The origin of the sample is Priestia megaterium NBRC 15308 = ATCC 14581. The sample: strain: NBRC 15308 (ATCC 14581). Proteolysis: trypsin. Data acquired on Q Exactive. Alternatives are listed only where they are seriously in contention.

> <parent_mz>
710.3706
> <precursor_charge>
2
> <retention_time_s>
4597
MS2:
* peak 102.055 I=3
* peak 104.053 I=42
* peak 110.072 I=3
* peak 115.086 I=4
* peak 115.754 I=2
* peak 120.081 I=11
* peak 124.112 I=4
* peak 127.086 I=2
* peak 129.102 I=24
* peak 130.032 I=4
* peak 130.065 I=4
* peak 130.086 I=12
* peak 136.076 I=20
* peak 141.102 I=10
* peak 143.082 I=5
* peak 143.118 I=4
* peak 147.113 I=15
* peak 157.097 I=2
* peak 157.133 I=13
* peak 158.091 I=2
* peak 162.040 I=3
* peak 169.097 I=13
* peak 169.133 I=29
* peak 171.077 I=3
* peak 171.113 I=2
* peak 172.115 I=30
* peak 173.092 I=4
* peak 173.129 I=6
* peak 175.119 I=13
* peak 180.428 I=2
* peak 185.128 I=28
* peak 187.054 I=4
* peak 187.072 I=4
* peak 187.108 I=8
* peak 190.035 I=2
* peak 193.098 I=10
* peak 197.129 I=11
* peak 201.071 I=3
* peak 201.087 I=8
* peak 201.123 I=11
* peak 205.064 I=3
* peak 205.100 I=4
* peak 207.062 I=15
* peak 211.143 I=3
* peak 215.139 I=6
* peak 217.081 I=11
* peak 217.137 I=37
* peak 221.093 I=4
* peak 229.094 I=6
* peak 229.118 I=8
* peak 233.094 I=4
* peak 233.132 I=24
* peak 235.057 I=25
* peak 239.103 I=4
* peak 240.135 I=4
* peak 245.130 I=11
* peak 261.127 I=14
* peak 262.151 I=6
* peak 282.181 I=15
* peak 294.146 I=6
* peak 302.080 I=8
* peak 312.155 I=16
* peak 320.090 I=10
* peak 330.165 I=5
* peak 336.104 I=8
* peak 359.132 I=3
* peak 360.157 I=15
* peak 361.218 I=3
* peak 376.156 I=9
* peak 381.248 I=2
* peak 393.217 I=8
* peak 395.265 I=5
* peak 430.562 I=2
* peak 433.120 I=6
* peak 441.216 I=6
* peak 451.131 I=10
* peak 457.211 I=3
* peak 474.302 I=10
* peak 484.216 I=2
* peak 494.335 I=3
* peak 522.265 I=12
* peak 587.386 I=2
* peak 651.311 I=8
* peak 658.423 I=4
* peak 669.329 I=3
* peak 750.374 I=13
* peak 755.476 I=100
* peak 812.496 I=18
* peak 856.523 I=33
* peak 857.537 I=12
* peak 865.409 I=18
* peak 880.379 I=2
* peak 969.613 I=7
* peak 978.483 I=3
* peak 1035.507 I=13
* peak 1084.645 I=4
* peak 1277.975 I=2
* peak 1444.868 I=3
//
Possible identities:
#1 MCTDITPAIIVSR [secure]
Modified residues: none; Molecular formula: C60H106N16O19S2; Error: +0.3 ppm; Intensity explained: 35%; Bonds covered: 11 of 12; Protein: HPr kinase/phosphorylase (hprK, A0A0B6AQM2); Measured neutral mass: 1418.727 Da
Peak assignments:
immonium M: 104.053
y1-17: 158.091
y1: 175.119
a2: 207.062
b2: 235.057
y2: 262.151
internal PAI: 282.181
internal CTD-18: 302.080
internal TDI-18: 312.155
internal CTD: 320.090
internal TDI: 330.165
b3: 336.104
y3: 361.218
internal PAII: 395.265
b4-18: 433.120
b4: 451.131
y4: 474.302
internal PAIIV: 494.335
y5: 587.386
y6: 658.423
y7: 755.476
y8: 856.523
y9: 969.613
Likely interfering peptide: IAAEGLDVEEAFR, 2+, precursor 710.36. Ions: b2 185.128, y4 522.265, y5 651.311, y6 750.374, y7 865.409, y8 978.483, y9 1035.507